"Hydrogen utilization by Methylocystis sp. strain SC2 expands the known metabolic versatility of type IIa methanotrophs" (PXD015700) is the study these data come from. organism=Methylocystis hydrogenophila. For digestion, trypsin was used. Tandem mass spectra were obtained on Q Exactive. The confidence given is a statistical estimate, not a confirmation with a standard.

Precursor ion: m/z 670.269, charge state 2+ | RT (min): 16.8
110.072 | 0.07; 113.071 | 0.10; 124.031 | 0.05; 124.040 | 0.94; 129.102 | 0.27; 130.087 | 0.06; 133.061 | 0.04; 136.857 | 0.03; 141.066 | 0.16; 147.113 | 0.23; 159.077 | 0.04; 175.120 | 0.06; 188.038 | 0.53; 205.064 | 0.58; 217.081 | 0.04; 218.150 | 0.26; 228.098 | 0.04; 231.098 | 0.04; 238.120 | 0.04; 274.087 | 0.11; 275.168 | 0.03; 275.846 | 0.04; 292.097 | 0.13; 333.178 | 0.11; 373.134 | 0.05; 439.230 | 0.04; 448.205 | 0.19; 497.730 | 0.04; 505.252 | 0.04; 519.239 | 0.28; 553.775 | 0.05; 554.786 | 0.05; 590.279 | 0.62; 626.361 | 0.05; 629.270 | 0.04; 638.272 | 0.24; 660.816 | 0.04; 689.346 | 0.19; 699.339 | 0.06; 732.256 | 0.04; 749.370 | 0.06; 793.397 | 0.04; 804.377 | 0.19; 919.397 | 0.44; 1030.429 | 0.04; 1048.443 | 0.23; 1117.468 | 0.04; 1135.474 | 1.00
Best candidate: GM[+15.9949]SEDDVAADDAK - high
Molecular formula: C51H82N14O26S
Explained intensity: 69%
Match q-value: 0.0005
Stretches of unproven order: G1-M2
Fragment ions:
mz,ion
147.113,y1
218.150,y2
333.178,y3
448.205,y4
519.239,y5
590.279,y6
689.346,y7
804.377,y8
919.397,y9
1048.443,y10
1135.474,y11
205.064,b2
292.097,b3
129.102,y1-H2O
130.087,y1-NH3
1030.429,y10-H2O
1117.468,y11-H2O
141.066,b2-CH4SO
228.098,b3-CH4SO
274.087,b3-H2O
732.256,b7-H2O
638.272,p-CH4SO^2
217.081,internal SE
373.134,internal AADD